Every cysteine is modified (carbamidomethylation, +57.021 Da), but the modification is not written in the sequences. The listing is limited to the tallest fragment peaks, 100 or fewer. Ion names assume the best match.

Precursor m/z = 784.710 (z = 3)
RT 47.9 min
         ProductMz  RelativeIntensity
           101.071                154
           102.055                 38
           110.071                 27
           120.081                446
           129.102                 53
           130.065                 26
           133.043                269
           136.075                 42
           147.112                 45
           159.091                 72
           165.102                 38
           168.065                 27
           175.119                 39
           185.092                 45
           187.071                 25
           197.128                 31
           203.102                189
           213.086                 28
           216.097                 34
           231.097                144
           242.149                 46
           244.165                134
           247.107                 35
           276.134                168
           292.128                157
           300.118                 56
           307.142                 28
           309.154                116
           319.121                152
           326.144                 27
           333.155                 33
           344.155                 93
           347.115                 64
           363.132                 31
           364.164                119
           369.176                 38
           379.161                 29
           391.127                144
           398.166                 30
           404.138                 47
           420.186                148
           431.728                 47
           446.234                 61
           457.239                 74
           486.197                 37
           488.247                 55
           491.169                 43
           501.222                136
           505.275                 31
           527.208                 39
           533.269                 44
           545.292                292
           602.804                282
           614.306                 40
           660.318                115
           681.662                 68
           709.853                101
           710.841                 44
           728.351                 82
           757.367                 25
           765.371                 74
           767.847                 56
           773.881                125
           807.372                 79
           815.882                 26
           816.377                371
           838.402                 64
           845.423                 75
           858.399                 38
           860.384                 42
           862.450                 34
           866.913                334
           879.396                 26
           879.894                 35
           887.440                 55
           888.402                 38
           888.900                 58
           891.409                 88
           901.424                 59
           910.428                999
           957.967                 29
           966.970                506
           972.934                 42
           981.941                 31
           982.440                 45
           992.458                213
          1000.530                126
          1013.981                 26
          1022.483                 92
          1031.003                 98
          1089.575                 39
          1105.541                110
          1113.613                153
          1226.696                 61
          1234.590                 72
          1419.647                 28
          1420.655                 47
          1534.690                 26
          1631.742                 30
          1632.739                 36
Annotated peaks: 175.119 is y1 +R, 446.234 is y4 +PSS, 862.450 is y7 +PYR, 431.728 is y7^2, 1089.575 is y9 +QV, 545.292 is y9^2, 602.804 is y10^2 +D, 660.318 is y11^2 +D, 709.853 is y12^2 +V, 773.881 is y13^2 +Q, 838.402 is y14^2 +E, 866.913 is y15^2 +G, 910.428 is y16^2 +S, 966.970 is y17^2 +L, 1031.003 is y18^2 +Q, 292.128 is b3 +SGF, 420.186 is b4 +Q, 533.269 is b5 +L, 845.423 is y7-NH3, 765.371 is y13-NH3^2, 858.399 is y15-NH3^2, 901.424 is y16-H2O^2, 957.967 is y17-H2O^2, 1022.483 is y18-NH3^2, 505.275 is a5, 185.092 is internal PS, 187.071 is internal GE, 197.128 is internal VP, 242.149 is internal QL, 276.134 is internal FQ, 333.155 is internal GFQ, 488.247 is internal QVPY, 101.071 is imm. Q, 102.055 is imm. E, 120.081 is imm. F, 136.075 is imm. Y
Shortlist: {"SGFQLSGEQVDDQVPYRPSSR": 0.99}
Neutral mass: 2351.108 Da
Probable second peptide in the scan: NTQIILQEESGIPK (2+), giving 147.112 is y1, 216.097 is b2, 244.165 is y2, 344.155 is b3, 457.239 is b4, 887.440 is y8, 1000.530 is y9, 1113.613 is y10, 1226.696 is y11

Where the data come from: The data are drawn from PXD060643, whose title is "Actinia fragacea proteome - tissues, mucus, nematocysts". Sample: Actinia fragacea. Digestion protease: trypsin. Spectrometer: Q Exactive HF.